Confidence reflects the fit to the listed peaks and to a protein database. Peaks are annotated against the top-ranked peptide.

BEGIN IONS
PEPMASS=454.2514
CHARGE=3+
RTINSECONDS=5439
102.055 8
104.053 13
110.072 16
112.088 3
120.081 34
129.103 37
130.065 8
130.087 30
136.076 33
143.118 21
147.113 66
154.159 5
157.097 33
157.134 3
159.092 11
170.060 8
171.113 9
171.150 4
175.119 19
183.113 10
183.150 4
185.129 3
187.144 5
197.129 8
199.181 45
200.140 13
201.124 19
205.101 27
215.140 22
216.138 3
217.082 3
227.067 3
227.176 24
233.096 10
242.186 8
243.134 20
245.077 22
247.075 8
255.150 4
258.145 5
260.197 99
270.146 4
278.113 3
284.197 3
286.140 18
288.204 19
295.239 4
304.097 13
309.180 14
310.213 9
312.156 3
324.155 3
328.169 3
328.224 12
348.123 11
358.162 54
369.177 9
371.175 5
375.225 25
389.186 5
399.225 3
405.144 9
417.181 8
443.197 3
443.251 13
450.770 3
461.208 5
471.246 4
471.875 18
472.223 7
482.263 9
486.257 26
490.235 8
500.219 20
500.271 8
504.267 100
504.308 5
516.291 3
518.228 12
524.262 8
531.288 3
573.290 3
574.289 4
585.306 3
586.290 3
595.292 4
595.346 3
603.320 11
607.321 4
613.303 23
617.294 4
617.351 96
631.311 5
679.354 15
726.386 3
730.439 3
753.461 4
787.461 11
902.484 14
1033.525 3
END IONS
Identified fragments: 102.055 imm(E) | 104.053 imm(M) | 129.103 y1-H2O | 130.087 y1-NH3 | 143.118 int(GL-CO) | 147.113 y1 | 171.113 int(GL) | 187.144 int(LT-CO) | 197.129 int(LT-H2O) | 199.181 a2 | 205.101 int(TM-CO) | 215.140 int(LT) | 217.082 int(ED-CO) | 227.067 int(ED-H2O) | 227.176 b2 | 233.096 int(TM) | 242.186 y2-H2O | 243.134 int(IE) | 245.077 int(ED) | 247.075 int(MD) | 260.197 y2 | 284.197 int(GLI) | 286.140 int(DGL) | 304.097 int(MDG) | 309.180 y5^2 | 310.213 b3-H2O | 328.224 b3 | 348.123 int(TMD) | 358.162 int(IED) | 375.225 y3 | 399.225 int(DGLI) | 405.144 int(TMDG) | 417.181 int(MDGL) | 461.208 int(LTMD) | 471.246 int(LIED) | 486.257 y4-H2O | 504.267 y4 | 574.289 b5 | 603.320 a6 | 613.303 b6-H2O | 617.351 y5 | 631.311 b6 | 726.386 b7-H2O | 730.439 y6 | 787.461 y7 | 902.484 y8 | 1033.525 y9
Sequence: ILTMDGLIEDIK, probability 0.99
Error: +0.3 ppm | Explained intensity: 68% | Bonds covered: 10 of 11 | Protein: Small ribosomal subunit protein bS21m (MRPS21, P82921) | Organism: Homo sapiens

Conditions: Derived from Homo sapiens. Conditions of this sample: material: kidney tissue; method: LC-MS/MS, Q Exactive HF. Peptides were generated by digestion with trypsin. Frag. method: HCD.